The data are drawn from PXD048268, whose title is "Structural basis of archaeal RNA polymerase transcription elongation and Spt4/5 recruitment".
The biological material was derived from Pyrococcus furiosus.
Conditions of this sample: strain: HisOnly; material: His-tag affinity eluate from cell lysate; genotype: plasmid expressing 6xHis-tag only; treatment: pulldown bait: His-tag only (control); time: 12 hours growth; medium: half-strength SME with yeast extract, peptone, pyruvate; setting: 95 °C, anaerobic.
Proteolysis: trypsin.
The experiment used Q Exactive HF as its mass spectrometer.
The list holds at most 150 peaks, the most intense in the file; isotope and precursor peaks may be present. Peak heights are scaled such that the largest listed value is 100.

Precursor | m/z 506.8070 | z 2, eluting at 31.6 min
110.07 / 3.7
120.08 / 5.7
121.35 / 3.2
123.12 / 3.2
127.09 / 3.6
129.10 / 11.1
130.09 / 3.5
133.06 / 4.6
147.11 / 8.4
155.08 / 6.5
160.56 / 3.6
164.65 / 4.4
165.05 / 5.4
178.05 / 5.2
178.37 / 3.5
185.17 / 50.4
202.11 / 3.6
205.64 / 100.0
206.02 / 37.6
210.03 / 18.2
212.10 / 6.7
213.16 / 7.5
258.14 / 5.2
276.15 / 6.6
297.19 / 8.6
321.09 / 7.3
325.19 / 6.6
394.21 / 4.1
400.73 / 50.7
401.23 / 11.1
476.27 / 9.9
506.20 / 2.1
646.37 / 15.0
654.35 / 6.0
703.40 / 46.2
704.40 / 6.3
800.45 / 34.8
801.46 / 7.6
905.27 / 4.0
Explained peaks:
127.09	int PG-CO
129.10	y1-H2O
130.09	y1-NH3
147.11	y1
155.08	int PG
185.17	a2
212.10	int PGG
213.16	b2
258.14	y2-H2O
276.15	y2
325.19	int IPGG
400.73	y8^2
401.23	y8^2+i
476.27	y4
646.37	y6
703.40	y7
704.40	y7+i
800.45	y8
801.46	y8+i
Proposed peptides:
- VIPGGLSLEK | 99%
Mods: none
Formula: C46H81N11O14
Calculated mass: 1011.5964 Da
Mass error: +3.0 ppm
Cleavages seen: 6 of 9
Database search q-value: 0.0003
Residues the ladder does not order: V1-I2, G5-L6, S7-L8